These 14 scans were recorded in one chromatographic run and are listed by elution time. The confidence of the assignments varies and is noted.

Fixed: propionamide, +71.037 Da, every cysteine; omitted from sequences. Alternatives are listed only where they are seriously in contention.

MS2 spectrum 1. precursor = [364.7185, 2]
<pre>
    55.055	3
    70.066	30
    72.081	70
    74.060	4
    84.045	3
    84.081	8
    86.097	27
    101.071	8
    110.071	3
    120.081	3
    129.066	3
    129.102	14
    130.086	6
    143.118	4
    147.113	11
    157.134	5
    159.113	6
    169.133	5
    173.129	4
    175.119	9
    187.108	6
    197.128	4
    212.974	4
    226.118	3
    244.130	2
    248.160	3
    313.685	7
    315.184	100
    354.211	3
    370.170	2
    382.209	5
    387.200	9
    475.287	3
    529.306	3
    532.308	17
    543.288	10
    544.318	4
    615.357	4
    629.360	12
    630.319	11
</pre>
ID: VPGGGITK, fairly high
PTMs: none; Calculated monoisotopic mass: 727.4228 Da; Precursor mass error: -0.5 ppm; Observed mass: 727.422 Da
What each peak is:
m/z 70.066: immonium P
m/z 72.081: immonium V
m/z 74.060: immonium T
m/z 84.081: immonium K-NH3
m/z 86.097: immonium L/I
m/z 129.102: y(1)-H2O
m/z 130.086: y(1)-NH3
m/z 147.113: y(1)
m/z 169.133: a(2)
m/z 197.128: b(2)
m/z 248.160: y(2)
m/z 315.184: y(7)++
m/z 382.209: int. PGGGI
m/z 475.287: y(5)
m/z 532.308: y(6)
m/z 629.360: y(7)

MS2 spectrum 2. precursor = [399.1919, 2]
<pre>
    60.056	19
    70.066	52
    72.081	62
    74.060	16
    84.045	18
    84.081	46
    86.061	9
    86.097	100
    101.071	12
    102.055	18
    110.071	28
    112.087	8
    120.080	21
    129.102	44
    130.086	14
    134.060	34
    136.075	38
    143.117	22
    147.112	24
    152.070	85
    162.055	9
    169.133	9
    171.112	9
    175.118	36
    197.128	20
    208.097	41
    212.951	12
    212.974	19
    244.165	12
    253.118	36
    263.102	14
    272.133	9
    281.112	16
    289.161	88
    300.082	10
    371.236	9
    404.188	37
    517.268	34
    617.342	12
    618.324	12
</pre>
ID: no confident match
Observed mass: 796.369 Da

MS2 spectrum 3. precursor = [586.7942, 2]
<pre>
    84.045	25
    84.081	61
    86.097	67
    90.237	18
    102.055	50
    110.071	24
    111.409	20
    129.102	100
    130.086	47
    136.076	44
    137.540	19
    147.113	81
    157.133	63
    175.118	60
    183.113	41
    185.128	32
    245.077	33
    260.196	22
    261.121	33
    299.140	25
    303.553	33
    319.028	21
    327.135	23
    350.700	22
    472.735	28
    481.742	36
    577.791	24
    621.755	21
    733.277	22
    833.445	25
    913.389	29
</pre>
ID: unknown
Observed mass: 1171.574 Da

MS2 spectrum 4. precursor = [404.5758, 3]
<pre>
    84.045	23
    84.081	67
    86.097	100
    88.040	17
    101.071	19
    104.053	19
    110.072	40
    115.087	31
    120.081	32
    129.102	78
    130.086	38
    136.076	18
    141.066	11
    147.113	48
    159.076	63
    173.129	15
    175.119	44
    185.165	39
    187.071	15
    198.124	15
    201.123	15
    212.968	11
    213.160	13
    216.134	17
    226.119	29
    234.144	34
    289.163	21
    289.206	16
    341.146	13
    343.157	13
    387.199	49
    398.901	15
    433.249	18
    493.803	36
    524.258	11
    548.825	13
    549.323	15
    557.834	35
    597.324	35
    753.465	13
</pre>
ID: PQSSRPVLLSK, fairly high
PTMs: none; Calculated monoisotopic mass: 1210.7034 Da; Precursor mass error: +1.8 ppm; Observed mass: 1210.706 Da
What each peak is:
m/z 84.045: immonium Q-NH3
m/z 84.081: immonium K-NH3
m/z 86.097: immonium L/I
m/z 101.071: immonium Q
m/z 129.102: y(1)-H2O
m/z 130.086: y(1)-NH3
m/z 147.113: y(1)
m/z 198.124: a(2)
m/z 216.134: y(2)-H2O
m/z 226.119: b(2)
m/z 234.144: y(2)
m/z 398.901: p-NH3+++
m/z 433.249: b(8)++
m/z 493.803: y(9)++
m/z 548.825: y(10)-H2O++
m/z 549.323: y(10)-NH3++
m/z 557.834: y(10)++

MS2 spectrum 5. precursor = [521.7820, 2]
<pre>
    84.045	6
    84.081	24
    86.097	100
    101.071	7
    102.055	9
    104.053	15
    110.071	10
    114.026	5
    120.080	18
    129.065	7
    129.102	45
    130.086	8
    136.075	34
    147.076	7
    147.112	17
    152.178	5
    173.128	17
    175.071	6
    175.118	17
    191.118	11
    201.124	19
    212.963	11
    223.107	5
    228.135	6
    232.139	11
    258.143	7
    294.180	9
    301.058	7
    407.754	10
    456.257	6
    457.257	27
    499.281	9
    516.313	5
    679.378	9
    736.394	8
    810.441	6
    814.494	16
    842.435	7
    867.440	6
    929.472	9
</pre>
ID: ISYYQQIK, fairly high
PTMs: none; Calculated monoisotopic mass: 1041.5495 Da; Precursor mass error: -0.0 ppm; Observed mass: 1041.549 Da
What each peak is:
m/z 84.045: immonium Q-NH3
m/z 84.081: immonium K-NH3
m/z 86.097: immonium L/I
m/z 101.071: immonium Q
m/z 129.102: y(1)-H2O
m/z 130.086: y(1)-NH3
m/z 136.075: immonium Y
m/z 147.112: y(1)
m/z 173.128: a(2)
m/z 201.124: b(2)
m/z 499.281: y(4)-NH3
m/z 516.313: y(4)
m/z 679.378: y(5)
m/z 842.435: y(6)
m/z 929.472: y(7)

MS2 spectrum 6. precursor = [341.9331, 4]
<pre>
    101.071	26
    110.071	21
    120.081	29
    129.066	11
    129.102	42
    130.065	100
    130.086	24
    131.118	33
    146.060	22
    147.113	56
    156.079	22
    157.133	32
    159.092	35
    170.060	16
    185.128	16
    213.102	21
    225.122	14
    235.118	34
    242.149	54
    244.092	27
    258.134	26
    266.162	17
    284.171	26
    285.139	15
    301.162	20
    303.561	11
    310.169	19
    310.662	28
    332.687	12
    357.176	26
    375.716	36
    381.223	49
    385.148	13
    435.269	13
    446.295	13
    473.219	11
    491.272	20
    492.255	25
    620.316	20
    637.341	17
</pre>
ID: unassigned
Observed mass: 1363.703 Da

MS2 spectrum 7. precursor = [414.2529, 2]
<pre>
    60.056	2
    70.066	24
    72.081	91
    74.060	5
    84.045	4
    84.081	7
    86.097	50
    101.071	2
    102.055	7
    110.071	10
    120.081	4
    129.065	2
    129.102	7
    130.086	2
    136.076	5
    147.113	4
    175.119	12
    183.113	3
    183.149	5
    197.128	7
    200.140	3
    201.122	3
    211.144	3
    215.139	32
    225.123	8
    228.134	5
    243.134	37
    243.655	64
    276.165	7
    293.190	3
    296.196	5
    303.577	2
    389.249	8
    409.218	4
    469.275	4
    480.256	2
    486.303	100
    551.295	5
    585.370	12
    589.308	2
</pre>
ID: ELVPLTR, medium
Observed mass: 826.491 Da
What each peak is:
m/z 70.066: immonium P
m/z 72.081: immonium V
m/z 74.060: immonium T
m/z 84.045: immonium E-H2O
m/z 86.097: immonium L/I
m/z 102.055: a(1)
m/z 175.119: y(1)
m/z 183.149: int. PL-CO
m/z 197.128: int. VP
m/z 211.144: int. PL
m/z 215.139: a(2)
m/z 225.123: b(2)-H2O
m/z 243.134: b(2)
m/z 243.655: y(4)++
m/z 276.165: y(2)
m/z 293.190: y(5)++
m/z 389.249: y(3)
m/z 469.275: y(4)-NH3
m/z 486.303: y(4)
m/z 585.370: y(5)

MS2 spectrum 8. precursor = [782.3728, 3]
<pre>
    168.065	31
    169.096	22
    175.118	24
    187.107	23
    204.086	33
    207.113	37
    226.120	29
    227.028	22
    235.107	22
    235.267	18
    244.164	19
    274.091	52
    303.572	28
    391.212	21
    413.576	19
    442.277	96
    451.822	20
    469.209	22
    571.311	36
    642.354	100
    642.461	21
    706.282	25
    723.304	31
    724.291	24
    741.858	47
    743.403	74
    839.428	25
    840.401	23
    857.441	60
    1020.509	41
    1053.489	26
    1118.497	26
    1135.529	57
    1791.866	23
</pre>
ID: GNTPQNEPSVSVDYNTAEPAVR, fairly high
PTMs: none; Calculated monoisotopic mass: 2344.0931 Da; Precursor mass error: +1.5 ppm; Observed mass: 2344.097 Da
What each peak is:
m/z 169.096: int. PA
m/z 175.118: y(1)
m/z 187.107: int. SV
m/z 226.120: int. PQ
m/z 442.277: y(4)
m/z 571.311: y(5)
m/z 642.354: y(6)
m/z 723.304: b(7)-H2O
m/z 724.291: b(7)-NH3
m/z 743.403: y(7)
m/z 839.428: y(8)-H2O
m/z 857.441: y(8)
m/z 1020.509: y(9)
m/z 1118.497: y(10)-NH3
m/z 1135.529: y(10)

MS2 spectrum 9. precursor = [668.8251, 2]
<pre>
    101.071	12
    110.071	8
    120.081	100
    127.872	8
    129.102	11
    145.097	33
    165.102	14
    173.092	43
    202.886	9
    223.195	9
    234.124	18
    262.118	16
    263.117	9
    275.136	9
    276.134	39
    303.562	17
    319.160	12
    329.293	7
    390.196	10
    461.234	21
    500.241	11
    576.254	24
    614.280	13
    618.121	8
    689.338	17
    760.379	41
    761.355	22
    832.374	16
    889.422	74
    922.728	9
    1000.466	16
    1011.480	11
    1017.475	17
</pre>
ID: no confident match
Observed mass: 1335.636 Da

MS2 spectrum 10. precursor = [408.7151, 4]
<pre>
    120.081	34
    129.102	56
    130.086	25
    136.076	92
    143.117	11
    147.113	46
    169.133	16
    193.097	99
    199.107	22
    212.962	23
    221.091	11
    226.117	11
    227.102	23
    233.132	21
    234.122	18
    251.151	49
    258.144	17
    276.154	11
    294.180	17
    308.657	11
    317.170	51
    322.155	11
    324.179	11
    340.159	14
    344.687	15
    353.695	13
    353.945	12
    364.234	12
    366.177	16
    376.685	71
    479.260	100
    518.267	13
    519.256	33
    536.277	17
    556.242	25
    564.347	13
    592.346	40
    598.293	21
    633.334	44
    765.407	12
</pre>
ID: GYPEVALHFVKDEK, medium
Observed mass: 1630.831 Da
What each peak is:
m/z 120.081: immonium F
m/z 129.102: y(1)-H2O
m/z 130.086: y(1)-NH3
m/z 136.076: immonium Y
m/z 147.113: y(1)
m/z 193.097: a(2)
m/z 221.091: b(2)
m/z 258.144: y(2)-H2O
m/z 276.154: y(2)
m/z 353.695: y(12)++++
m/z 353.945: y(12)++++ isotope
m/z 765.407: y(6)
Likely interfering peptide: IHLDLPQNFK, 3+, precursor 408.89. Ions: b(2) 251.151, y(2) 294.180, b(3) 364.234, b(4) 479.260, b(5) 592.346, y(5) 633.334

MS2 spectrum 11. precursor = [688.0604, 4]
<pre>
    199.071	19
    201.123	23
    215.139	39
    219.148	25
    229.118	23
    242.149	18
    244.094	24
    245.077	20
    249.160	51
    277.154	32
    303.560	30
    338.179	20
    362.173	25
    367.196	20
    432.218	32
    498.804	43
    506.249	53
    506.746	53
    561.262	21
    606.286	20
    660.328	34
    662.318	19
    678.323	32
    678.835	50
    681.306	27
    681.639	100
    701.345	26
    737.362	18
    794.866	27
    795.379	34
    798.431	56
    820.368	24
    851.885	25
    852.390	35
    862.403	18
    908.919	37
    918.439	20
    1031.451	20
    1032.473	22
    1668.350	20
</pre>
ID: none found
Observed mass: 2748.212 Da

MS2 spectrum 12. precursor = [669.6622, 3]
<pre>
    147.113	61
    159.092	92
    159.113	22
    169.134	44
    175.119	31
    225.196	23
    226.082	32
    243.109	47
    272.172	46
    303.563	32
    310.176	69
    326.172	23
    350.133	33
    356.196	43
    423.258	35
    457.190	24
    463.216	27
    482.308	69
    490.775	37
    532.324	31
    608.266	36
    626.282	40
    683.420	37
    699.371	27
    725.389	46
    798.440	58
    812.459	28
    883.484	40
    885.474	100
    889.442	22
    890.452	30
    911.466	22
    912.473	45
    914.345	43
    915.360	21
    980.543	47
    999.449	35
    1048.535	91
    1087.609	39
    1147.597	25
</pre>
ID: not identified
Observed mass: 2005.965 Da

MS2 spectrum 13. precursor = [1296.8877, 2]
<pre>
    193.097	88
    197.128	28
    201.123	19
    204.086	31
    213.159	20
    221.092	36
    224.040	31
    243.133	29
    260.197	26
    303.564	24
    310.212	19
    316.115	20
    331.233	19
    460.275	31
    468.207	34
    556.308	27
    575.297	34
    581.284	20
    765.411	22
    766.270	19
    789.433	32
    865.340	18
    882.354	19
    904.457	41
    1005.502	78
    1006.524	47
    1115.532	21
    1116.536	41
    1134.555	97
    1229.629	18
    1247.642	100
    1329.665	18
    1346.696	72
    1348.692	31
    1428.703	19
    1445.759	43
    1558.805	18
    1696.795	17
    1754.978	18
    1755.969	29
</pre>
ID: unidentified
Observed mass: 2591.761 Da

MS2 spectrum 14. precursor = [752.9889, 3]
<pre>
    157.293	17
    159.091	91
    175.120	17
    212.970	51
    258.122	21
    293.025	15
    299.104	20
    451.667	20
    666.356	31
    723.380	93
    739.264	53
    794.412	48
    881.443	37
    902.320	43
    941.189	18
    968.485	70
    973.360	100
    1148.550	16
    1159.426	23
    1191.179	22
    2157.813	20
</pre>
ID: none found
Observed mass: 2255.945 Da

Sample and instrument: Organism(s): Bos taurus. Sample conditions: strain: German Holstein; material: kidney cortex and medulla; medium: total mixed ration, 15% crude protein. Digestion: trypsin. MS/MS acquired on Q Exactive HF.